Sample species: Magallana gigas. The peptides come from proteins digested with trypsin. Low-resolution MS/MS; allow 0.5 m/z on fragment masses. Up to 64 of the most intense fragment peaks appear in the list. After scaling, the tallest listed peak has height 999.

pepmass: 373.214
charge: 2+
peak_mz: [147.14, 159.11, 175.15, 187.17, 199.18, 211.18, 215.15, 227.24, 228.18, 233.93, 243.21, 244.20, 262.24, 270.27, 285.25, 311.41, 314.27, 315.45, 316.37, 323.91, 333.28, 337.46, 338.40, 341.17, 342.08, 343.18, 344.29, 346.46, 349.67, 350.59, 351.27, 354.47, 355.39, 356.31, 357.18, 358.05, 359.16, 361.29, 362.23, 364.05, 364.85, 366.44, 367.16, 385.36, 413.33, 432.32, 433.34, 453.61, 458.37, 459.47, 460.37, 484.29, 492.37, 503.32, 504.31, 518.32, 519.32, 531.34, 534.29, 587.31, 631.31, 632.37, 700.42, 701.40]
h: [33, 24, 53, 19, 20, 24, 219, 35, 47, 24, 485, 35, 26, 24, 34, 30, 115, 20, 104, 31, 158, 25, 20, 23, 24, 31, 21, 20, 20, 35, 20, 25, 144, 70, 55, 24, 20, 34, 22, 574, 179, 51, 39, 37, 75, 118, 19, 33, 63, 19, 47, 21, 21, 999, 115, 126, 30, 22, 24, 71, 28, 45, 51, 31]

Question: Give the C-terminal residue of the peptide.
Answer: R, that is, arginine.

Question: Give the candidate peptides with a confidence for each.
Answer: LEAVASR
P(correct): 0.99

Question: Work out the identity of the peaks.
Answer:
  175.15 y1+
  215.15 a2+
  243.21 b2+
  262.24 y2+
  314.27 b3+
  333.28 y3+
  364.05 prec-H2O++
  413.33 b4+
  432.32 y4+
  433.34 y4+ isotope
  484.29 b5+
  503.32 y5+
  504.31 y5+ isotope
  632.37 y6+

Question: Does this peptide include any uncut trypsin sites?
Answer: No missed cleavages.

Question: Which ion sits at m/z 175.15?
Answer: Peak m/z 175.15 -> y1+: the last residue (R), charge 1+.

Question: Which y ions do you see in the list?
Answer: y1, y2, y3, y4, y5 and y6.